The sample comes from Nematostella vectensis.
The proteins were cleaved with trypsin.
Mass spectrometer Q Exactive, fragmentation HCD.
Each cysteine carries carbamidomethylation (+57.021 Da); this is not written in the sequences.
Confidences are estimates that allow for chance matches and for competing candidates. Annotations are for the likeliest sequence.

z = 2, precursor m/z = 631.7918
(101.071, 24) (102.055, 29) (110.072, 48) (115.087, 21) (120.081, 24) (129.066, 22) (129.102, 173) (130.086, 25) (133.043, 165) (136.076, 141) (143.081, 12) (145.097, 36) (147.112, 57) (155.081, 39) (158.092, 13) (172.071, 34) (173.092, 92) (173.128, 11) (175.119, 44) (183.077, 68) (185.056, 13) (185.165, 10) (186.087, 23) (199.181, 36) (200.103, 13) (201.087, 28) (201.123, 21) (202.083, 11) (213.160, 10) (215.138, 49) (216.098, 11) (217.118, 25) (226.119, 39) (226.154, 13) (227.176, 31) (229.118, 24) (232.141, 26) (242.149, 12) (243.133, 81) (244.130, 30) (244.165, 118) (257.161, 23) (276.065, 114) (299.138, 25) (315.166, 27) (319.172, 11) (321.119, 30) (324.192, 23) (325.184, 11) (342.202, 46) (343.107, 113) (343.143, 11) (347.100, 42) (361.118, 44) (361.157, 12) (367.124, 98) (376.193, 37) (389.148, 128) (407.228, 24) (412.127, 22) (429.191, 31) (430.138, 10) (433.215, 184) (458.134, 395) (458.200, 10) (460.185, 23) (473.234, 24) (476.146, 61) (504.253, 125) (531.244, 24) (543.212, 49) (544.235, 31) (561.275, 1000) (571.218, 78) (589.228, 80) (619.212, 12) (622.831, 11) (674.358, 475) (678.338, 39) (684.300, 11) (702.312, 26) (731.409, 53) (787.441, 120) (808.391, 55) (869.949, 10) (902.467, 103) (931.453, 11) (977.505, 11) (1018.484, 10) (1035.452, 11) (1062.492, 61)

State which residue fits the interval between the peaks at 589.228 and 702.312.
gap=113.084; residue=leucine or isoleucine (L/I); residue mass=113.084

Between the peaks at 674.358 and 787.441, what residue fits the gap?
Gap 113.083: leucine or isoleucine (L/I), residue mass 113.084.

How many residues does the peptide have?
13 residues.

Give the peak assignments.
175.119: y1 +R; 232.141: y2 +G; 319.172: y3 +S; 376.193: y4 +G; 433.215: y5 +G; 504.253: y6 +A; 561.275: y7 +G; 674.358: y8 +I; 787.441: y9 +L; 902.467: y10 +D; 1062.492: y11 +C; 201.087: b2 +EA; 361.118: b3 +C; 476.146: b4 +D; 589.228: b5 +L; 702.312: b6 +I; 158.092: y1-NH3; 183.077: b2-H2O; 343.107: b3-H2O; 458.134: b4-H2O; 571.218: b5-H2O; 684.300: b6-H2O; 102.055: a1; 173.092: a2; 101.071: int(GA-CO); 129.066: int(GA); 186.087: int(GAG); 199.181: int(LI-CO); 201.123: int(DL-CO); 202.083: int(GGS); 227.176: int(LI); 229.118: int(DL); 242.149: int(IGA); 276.065: int(CD); 342.202: int(DLI); 347.100: int(ACD); 389.148: int(CDL); 460.185: int(ACDL); 133.043: C(cam) immonium

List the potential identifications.
#1 EACDLIGAGGSGR - high